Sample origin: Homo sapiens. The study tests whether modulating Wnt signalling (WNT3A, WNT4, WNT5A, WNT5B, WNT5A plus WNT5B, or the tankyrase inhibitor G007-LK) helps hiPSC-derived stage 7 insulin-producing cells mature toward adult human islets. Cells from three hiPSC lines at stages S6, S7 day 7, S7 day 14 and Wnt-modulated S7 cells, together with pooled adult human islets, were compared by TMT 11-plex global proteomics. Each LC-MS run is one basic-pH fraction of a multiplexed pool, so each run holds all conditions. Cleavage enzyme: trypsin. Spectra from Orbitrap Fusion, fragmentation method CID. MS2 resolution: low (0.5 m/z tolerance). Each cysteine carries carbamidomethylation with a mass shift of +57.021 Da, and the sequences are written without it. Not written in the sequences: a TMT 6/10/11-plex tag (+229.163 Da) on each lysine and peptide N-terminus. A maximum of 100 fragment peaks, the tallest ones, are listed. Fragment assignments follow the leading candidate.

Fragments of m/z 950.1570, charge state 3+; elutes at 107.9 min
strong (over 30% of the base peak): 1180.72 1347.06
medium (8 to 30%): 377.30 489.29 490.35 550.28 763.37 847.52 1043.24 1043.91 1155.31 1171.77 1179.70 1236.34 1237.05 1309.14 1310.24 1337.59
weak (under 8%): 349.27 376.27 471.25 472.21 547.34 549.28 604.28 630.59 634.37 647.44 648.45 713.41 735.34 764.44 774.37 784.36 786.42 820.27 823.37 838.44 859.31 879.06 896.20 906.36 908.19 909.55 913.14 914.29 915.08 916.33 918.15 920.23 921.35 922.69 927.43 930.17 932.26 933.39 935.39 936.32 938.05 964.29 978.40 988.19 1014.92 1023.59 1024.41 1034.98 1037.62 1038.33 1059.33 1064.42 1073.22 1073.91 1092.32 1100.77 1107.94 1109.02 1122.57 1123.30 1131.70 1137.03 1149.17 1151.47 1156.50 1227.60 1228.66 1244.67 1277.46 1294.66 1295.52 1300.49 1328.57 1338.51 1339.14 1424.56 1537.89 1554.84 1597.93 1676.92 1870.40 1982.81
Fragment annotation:
m/z 349.27: a1
m/z 377.30: b1
m/z 471.25: y4-H2O
m/z 489.29: y4
m/z 547.34: b3
m/z 604.28: y5
m/z 634.37: b4
m/z 763.37: b5
m/z 764.44: b5 iso1
m/z 774.37: y7
m/z 786.42: y14++
m/z 847.52: b14++
m/z 879.06: y16++
m/z 896.20: b15++
m/z 1043.91: y20++
m/z 1123.30: b20++
m/z 1171.77: b21-H2O++ or y23-NH3++
m/z 1180.72: b21++
m/z 1237.05: y24++
m/z 1244.67: b22++
m/z 1294.66: y12-NH3
m/z 1295.52: y12-NH3 iso1
m/z 1309.14: b23++
m/z 1337.59: b24++
m/z 1537.89: b13
m/z 1554.84: y14-NH3
Rank 1: FLGSEGTGNGQFLRPQGVAVDQEGR (confident, 99%)
PTMs: only the fixed ones; Elemental formula: C120[13C]4H195N36[15N]O40; Precursor mass error: +0.9 ppm; Bonds covered: 15 of 24; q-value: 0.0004; From protein: E3 ubiquitin-protein ligase TRIM71 (TRIM71, Q2Q1W2); Protein positions: 783-807; Measured neutral mass: 2847.449 Da